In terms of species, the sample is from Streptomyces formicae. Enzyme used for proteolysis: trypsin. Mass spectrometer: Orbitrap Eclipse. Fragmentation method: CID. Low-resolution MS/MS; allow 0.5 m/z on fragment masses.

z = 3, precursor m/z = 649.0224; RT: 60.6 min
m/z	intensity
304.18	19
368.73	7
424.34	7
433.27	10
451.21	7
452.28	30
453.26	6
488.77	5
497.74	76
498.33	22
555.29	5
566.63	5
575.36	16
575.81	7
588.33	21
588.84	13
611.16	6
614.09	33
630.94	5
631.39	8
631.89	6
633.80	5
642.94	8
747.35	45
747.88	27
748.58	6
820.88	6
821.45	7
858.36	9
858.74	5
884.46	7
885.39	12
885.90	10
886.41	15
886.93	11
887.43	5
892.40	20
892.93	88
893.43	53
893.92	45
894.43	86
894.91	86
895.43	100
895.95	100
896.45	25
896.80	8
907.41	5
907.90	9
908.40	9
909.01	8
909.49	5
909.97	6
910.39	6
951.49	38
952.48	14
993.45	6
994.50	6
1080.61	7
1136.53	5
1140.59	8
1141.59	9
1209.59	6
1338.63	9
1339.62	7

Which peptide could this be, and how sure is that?
(+304.21)-FPSSIDEEEK(+304.21)R - very strong, 99%

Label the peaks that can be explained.
y2^2+ = 304.18; y3^2+ = 368.73; a1 = 424.34; y4^2+ = 433.27; b1 = 452.28; b1 isotope = 453.26; y5-H2O^2+ = 488.77; y5^2+ = 497.74; y6^2+ = 555.29; y10^2+ = 747.35; b10^2+ = 886.41; b6 = 951.49; b6 isotope = 952.48; b7 = 1080.61; b8 = 1209.59; b9 = 1338.63; b9 isotope = 1339.62

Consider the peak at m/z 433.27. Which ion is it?
Ion y4^2+ is the peak at m/z 433.27: the last 4 residues (EEKR), charge 2+.

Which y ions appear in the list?
y2, y3, y4, y5, y6 and y10.

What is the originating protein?
non-specific serine/threonine protein kinase (KY5_4862, A0A291QDJ8), residues 56 to 66.